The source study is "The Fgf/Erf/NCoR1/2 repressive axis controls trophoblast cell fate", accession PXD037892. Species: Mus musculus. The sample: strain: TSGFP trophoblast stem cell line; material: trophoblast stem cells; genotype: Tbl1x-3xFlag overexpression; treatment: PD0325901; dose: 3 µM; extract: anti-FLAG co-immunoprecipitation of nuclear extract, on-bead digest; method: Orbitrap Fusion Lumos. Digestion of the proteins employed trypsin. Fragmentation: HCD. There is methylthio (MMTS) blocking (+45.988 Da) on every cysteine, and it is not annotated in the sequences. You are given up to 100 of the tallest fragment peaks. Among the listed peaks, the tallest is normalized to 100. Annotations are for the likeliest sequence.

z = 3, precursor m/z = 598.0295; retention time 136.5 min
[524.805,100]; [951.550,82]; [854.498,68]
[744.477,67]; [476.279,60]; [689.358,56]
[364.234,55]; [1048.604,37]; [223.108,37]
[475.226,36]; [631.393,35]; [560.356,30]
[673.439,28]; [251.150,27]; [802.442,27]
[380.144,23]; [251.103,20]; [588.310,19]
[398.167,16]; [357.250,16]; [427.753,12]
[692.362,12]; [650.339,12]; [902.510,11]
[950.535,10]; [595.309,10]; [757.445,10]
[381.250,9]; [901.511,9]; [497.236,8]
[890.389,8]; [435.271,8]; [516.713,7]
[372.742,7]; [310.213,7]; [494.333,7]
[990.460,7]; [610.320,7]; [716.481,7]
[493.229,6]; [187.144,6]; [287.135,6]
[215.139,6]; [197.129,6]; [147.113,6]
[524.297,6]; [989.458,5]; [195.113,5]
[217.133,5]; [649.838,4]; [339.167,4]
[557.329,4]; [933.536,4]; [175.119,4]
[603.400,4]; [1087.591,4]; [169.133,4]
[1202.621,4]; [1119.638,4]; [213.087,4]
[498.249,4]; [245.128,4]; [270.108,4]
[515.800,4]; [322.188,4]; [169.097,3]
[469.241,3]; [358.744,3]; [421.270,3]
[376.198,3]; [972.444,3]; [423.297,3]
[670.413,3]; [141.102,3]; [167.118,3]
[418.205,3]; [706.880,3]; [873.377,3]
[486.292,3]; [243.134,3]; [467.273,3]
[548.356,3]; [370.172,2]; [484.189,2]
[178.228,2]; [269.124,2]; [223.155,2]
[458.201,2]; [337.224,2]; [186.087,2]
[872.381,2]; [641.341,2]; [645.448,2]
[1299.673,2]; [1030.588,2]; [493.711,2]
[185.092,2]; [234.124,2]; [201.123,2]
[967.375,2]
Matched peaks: y10(2+) (524.805), y9 (951.550), y8 (854.498), b7 (744.477), y9(2+) (476.279), b3 (364.234), y10 (1048.604), b5 (560.356), b6 (673.439), b2 (251.150), y3 (357.250), y8(2+) (427.753), internal PPSLAE (595.309), y7 (757.445), internal PVIA (381.250), b7(2+) (372.742), internal IPV (310.213), a7 (716.481), internal PV (197.129), y1 (147.113), internal PP (195.113), y5 (557.329), y9-H2O (933.536), internal PV-CO (169.133), y11 (1119.638), y10-H2O(2+) (515.800), internal AP (169.097), b8(2+) (421.270), internal IPVI (423.297), y6 (670.413), internal AP-CO (141.102), internal PP-CO (167.118), y4 (486.292), y9-H2O(2+) (467.273), a2 (223.155), b6(2+) (337.224), a6 (645.448), y10-H2O (1030.588), internal PS (185.092), internal SL (201.123)
Call: LHIPVIAPPPSLAEPLK - very high, 99%
Formula: C86H142N20O21 | Calculated mass: 1791.0658 Da | Precursor mass error: +0.5 ppm | Share of listed intensity explained: 58% | Cleavages seen: 13 of 16 | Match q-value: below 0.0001 | Taxon: Mus musculus | Stretches of unproven order: L1-H2, P4-V5, P15-L16